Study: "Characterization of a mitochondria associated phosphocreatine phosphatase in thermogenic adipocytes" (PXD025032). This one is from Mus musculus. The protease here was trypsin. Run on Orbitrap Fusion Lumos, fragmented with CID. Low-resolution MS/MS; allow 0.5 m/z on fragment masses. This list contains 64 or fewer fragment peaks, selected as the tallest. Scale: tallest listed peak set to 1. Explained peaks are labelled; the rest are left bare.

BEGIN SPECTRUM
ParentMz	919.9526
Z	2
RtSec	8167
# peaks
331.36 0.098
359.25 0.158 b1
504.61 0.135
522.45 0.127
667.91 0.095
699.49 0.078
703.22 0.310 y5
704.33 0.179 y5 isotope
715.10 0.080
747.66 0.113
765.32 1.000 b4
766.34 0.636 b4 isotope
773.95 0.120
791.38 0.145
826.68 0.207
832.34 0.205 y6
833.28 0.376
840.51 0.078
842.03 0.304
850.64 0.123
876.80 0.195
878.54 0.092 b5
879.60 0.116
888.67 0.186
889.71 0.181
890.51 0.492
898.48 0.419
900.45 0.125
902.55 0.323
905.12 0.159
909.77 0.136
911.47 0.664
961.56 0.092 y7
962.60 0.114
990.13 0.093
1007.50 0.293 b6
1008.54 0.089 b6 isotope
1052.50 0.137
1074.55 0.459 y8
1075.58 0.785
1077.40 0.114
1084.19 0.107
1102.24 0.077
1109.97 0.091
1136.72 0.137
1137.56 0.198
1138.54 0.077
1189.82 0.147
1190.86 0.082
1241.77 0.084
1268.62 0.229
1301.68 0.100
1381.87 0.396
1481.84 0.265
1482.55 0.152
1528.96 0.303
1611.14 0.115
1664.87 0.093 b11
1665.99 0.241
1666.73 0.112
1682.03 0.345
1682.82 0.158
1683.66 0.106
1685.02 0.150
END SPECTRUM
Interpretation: [TMT6plex]-EYQDIEEMIFHR (confidence 0.99)
Chemical formula: C79[13C]4H124N19[15N]O25S; Monoisotopic mass: 1837.8872 Da; Source protein: Amine oxidase [copper-containing] 3 (Aoc3, O70423); Residues: 175-186; Organism: Mus musculus; Order taken from the database: Y2-D4, M8-H11